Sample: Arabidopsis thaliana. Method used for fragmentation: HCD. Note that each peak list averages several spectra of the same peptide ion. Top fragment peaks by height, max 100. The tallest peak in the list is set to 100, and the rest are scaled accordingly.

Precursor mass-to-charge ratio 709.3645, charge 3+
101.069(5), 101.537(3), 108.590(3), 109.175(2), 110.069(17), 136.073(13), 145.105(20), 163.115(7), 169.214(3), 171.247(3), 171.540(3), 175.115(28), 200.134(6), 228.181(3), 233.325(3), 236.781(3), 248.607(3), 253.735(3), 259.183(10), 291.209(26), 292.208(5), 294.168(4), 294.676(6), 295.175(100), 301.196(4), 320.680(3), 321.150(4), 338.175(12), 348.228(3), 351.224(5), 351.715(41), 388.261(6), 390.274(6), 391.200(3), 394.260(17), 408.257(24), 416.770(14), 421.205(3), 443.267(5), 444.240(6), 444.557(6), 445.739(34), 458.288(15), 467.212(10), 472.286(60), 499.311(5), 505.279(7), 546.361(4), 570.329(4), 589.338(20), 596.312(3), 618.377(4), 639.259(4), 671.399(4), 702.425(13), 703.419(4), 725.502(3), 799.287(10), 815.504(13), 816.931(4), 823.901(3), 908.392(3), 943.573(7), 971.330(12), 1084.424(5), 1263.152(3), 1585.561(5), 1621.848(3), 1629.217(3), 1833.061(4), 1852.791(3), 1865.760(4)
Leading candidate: [iTRAQ4plex]-GK[iTRAQ4plex]DLLQVIGDC[Carbamidomethyl]GDEYR - 0.99
Formula: C85[13C]6H148N24[15N]2O30S; Explained intensity: 55%; Bonds covered: 10 of 15; Order not fixed by the main ion series: G1-D3, V7-I8, G9-D10, G12-D13
Marked peaks: 101.07 [Q immonium], 136.07 [Y immonium], 145.11 [whole tag], 175.12 [y1], 295.18 [b3^2+], 321.15 [y2-NH3], 338.18 [y2], 351.72 [b4^2+], 408.26 [b5^2+], 467.21 [y3], 472.29 [b6^2+], 589.34 [b3], 639.26 [y5], 702.43 [b4], 703.42 [b4 isotope], 799.29 [y6], 815.50 [b5], 971.33 [y8]